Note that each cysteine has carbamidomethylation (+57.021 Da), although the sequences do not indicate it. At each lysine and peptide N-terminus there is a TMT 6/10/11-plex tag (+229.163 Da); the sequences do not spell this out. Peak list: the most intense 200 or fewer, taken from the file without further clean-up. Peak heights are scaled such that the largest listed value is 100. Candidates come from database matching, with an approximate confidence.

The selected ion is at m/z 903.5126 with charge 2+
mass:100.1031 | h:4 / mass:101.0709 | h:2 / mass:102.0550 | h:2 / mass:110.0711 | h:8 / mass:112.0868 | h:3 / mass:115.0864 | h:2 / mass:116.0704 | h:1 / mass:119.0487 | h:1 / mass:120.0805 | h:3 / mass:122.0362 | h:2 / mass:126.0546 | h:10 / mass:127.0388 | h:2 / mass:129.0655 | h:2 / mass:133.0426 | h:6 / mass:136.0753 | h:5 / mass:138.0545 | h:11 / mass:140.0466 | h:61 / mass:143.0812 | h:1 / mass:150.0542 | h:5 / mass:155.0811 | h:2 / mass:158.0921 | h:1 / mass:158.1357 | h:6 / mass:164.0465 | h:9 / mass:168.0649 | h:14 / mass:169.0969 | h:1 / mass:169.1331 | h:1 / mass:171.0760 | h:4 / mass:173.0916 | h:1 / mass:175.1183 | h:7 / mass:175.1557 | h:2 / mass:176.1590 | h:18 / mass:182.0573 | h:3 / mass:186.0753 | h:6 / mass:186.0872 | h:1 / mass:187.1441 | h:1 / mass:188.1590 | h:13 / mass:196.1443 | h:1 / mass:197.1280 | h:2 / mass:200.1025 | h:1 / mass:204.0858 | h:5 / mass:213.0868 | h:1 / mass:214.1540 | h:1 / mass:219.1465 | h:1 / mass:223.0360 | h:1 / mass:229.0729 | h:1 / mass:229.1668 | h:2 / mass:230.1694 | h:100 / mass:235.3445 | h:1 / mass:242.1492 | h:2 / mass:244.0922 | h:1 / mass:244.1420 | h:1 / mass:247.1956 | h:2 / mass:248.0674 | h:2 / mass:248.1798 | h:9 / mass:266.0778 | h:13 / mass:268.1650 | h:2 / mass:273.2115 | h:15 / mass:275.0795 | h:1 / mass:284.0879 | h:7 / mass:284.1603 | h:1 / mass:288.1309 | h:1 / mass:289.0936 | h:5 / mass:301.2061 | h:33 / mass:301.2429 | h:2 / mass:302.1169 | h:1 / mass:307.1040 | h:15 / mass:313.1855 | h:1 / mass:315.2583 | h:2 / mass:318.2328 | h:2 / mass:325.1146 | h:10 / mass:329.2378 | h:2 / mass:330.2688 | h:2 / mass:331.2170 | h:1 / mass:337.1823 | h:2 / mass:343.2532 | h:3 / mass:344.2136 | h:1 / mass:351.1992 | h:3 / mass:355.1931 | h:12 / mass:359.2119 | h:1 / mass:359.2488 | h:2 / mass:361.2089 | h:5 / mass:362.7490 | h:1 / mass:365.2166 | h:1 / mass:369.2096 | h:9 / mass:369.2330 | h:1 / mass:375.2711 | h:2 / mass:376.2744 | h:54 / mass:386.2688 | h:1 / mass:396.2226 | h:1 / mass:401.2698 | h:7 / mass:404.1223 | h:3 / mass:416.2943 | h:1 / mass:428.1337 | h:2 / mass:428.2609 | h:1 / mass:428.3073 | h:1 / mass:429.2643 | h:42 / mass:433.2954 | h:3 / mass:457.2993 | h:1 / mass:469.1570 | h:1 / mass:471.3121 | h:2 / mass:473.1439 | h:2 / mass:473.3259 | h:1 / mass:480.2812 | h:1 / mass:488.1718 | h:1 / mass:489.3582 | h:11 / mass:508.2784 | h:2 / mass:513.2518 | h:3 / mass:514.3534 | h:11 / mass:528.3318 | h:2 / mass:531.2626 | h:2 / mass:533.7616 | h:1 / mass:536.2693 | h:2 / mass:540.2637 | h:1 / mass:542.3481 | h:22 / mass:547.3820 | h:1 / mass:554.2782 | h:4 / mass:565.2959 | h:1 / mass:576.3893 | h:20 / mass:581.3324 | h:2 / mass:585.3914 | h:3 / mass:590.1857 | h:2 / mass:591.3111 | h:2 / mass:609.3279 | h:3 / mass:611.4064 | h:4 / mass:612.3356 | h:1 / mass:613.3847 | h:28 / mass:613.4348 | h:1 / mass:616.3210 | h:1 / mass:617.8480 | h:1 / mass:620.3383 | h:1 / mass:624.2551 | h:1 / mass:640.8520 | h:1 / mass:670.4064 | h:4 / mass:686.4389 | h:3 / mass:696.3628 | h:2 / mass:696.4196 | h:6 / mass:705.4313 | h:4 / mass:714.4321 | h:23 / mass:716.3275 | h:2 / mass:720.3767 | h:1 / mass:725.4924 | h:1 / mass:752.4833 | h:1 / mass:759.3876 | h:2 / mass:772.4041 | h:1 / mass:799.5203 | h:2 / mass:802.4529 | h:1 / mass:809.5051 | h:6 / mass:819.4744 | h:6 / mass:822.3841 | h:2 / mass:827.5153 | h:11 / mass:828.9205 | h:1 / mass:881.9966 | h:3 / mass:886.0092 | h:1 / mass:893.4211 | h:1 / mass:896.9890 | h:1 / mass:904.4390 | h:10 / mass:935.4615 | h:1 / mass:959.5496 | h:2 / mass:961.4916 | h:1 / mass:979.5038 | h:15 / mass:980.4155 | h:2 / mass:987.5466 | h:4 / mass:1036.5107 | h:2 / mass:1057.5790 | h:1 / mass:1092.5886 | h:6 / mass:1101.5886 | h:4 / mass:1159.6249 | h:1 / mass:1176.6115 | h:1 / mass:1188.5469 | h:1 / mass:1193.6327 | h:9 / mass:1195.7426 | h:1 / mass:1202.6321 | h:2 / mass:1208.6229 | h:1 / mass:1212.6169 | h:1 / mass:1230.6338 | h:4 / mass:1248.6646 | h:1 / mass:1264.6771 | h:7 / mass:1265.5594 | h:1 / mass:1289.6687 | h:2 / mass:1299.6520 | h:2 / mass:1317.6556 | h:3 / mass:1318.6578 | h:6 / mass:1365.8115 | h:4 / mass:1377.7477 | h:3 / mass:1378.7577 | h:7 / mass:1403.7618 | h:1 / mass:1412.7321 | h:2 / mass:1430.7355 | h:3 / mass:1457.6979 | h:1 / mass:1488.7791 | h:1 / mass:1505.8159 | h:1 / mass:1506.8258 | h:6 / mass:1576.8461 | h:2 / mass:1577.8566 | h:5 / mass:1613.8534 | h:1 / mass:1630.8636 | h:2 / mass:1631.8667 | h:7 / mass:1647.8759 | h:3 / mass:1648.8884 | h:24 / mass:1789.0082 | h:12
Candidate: AQLATICNESIK (confident, 99%)
Modifications: only the fixed ones
Formula: C72[13C]8H138N18[15N]2O24S
Mass error: -0.9 ppm
Matched intensity: 49%
Bond coverage: 11 of 11
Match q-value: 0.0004
Species: Nematostella vectensis
Measured neutral mass: 1805.011 Da
Interpreted peaks: y1 = 376.2744, y2 = 489.3582, y3 = 576.3893, y4 = 705.4313, y5 = 819.4744, y6 = 979.5038, y7 = 1092.5886, y8 = 1193.6327, y9 = 1264.6771, y10 = 1377.7477, y11 = 1505.8159, b1 = 301.2061, b2 = 429.2643, b3 = 542.3481, b4 = 613.3847, b5 = 714.4321, b6 = 827.5153, b7 = 987.5466, b8 = 1101.5886, b9 = 1230.6338, b10 = 1317.6556, b11 = 1430.7355, y1-NH3 = 359.2488, y5-NH3 = 802.4529, y6-H2O = 961.4916, y8-NH3 = 1176.6115, y11-NH3 = 1488.7791, b5-H2O = 696.4196, b6-H2O = 809.5051, b9-H2O = 1212.6169, b10-H2O = 1299.6520, b11-H2O = 1412.7321, a1 = 273.2115, a2 = 401.2698, a3 = 514.3534, a4 = 585.3914, a5 = 686.4389, a6 = 799.5203, a7 = 959.5496, a9 = 1202.6321, a10 = 1289.6687, internal AT-H2O = 155.0811, internal AT = 173.0916, internal QL-CO = 214.1540, internal QL = 242.1492, internal NE = 244.0922, internal CN = 275.0795, internal QLA = 313.1855, internal CNE = 404.1223, Imm-Q = 101.0709, Imm-E = 102.0550, Imm-C(cam) = 133.0426, tag ion = 230.1694

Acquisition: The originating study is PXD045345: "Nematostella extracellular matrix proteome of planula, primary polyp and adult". In terms of species, the sample is from Nematostella vectensis. Experimental condition: material: decellularized mesoglea (extracellular matrix). Digestion protease: trypsin. Source instrument: Q Exactive.